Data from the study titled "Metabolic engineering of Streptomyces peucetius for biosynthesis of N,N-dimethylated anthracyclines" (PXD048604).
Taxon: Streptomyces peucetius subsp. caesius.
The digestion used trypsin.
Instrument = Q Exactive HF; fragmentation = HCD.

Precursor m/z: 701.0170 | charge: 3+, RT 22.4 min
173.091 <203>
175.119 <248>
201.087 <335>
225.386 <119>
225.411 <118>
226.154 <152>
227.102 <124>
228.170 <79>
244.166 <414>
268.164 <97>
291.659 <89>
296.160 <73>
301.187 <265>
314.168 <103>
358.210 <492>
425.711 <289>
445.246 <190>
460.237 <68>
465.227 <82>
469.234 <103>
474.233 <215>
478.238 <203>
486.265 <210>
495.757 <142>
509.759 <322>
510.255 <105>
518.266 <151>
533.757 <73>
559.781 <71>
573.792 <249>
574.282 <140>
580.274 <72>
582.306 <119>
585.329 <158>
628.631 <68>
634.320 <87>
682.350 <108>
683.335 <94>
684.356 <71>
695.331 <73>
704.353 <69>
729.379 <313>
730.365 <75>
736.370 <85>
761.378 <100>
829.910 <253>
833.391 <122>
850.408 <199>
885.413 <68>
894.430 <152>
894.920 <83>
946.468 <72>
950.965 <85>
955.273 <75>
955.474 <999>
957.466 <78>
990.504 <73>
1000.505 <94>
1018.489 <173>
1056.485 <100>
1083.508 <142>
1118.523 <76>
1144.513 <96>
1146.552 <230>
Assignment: AELEHRNPAQPEFHQAAR, probability 99%
Formula: C90H137N31O28; Monoisotopic mass: 2100.0249 Da; Precursor mass error: +2.0 ppm
Matched peaks: [(955.474, "y8"), (201.087, "b2"), (509.759, "b9 2+"), (729.379, "y6"), (425.711, "b7 2+"), (829.910, "y14 2+"), (573.792, "b10 2+"), (175.119, "y1"), (1146.552, "b10"), (474.233, "b8 2+"), (173.091, "a2"), (478.238, "y8 2+"), (850.408, "b7"), (445.246, "y4"), (1018.489, "b9"), (894.430, "y15 2+"), (1083.508, "y9"), (227.102, "int PE"), (833.391, "b7-NH3"), (582.306, "y5"), (314.168, "b3"), (469.234, "y8-H2O 2+"), (761.378, "y13 2+"), (1000.505, "b9-H2O"), (683.335, "y12 2+"), (291.659, "y5 2+"), (634.320, "y16 3+"), (950.965, "y16 2+"), (736.370, "b6"), (465.227, "b8-H2O 2+"), (695.331, "parent-NH3 3+"), (533.757, "y9-NH3 2+"), (296.160, "b3-H2O"), (990.504, "a9"), (580.274, "b5"), (885.413, "y15-H2O 2+")]